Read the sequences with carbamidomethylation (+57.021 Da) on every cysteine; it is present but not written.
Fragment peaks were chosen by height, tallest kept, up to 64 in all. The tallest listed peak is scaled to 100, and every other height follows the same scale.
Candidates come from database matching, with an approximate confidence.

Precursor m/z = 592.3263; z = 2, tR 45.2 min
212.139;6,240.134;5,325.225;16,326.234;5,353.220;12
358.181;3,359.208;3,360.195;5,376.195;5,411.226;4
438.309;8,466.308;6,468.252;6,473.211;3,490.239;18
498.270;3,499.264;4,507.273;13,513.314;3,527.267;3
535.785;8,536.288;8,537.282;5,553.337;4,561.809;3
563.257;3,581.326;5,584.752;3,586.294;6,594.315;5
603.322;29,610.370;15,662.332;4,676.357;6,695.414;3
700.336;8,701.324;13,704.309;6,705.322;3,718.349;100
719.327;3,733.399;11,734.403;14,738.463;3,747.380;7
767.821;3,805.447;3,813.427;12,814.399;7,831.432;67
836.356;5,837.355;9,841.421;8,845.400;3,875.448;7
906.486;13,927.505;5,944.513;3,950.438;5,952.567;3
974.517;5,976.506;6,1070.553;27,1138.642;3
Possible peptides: {"IGS(-18.01)LIDINNSR": 0.90}
Formula: C50H86N16O17
Theoretical neutral mass: 1182.6357 Da
Precursor error: +2.0 ppm
Explained intensity: 68%
Order taken from the database: N9-R11
Matched peaks: a3 at 212.139 | b3 at 240.134 | a4 at 325.225 | b4 at 353.220 | y3-H2O at 358.181 | y3 at 376.195 | S(-18.01)LID internal at 411.226 | a5 at 438.309 | b5 at 466.308 | y4-NH3 at 473.211 | y4 at 490.239 | y9-H2O++ at 498.270 | y9++ at 507.273 | y10-NH3++ at 527.267 | y10++ at 535.785 | y10++ iso1 at 536.288 | a6 at 553.337 | b6 at 581.326 | y5-NH3 at 586.294 | y5 at 603.322 | y6-H2O at 700.336 | y6-NH3 at 701.324 | y6 at 718.349 | y7-H2O at 813.427 | y7-NH3 at 814.399 | y7 at 831.432 | y8-NH3 at 927.505 | y8 at 944.513 | y10 at 1070.553

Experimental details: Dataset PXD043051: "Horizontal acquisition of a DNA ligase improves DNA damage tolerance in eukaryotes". The sample analysed here came from Adineta vaga. Recorded for this sample: material: whole animal soluble protein extract. Digestion enzyme: trypsin. The experiment used timsTOF Pro as its mass spectrometer.